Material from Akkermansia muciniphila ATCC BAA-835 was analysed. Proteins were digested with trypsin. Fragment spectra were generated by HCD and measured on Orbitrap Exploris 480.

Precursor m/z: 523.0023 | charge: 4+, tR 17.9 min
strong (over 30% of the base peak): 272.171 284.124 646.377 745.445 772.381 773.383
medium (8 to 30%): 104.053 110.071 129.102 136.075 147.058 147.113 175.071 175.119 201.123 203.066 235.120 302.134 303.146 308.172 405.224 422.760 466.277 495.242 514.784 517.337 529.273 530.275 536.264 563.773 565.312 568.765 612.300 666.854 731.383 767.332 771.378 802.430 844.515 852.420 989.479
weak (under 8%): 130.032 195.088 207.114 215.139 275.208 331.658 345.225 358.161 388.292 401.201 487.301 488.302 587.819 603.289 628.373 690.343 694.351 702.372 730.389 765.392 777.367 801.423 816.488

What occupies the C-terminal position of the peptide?
Arginine, written R.

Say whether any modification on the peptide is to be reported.
Yes. To report: propionamide on C6.

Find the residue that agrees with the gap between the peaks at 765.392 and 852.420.
A residue mass of 87.032, that of serine (S), matches the observed gap of 87.028.

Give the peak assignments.
y1 (175.12) | y3 (345.23) | y5 (565.31) | y6 (694.35) | y7 (765.39) | y8 (852.42) | y9 (989.48) | y9++ (495.24) | y10++ (563.77) | y11++ (612.30) | y13++ (690.34) | y14++ (777.37) | b2 (195.09) | b3 (308.17) | b4 (405.22) | b5 (536.26) | b7 (767.33) | y11-H2O++ (603.29) | imm. M (104.05) | imm. H (110.07) | imm. Y (136.08)

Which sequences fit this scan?
HGIPMC(+71.04)GVPHHSAEGYIGR - very likely, 90%

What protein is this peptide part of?
DNA mismatch repair protein MutS (mutS, B2UMX9), residues 48 to 66.

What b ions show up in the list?
b2, b3, b4, b5 and b7.

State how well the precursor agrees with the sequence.
Using the theoretical m/z of 523.0018, one obtains an error of +0.9 ppm.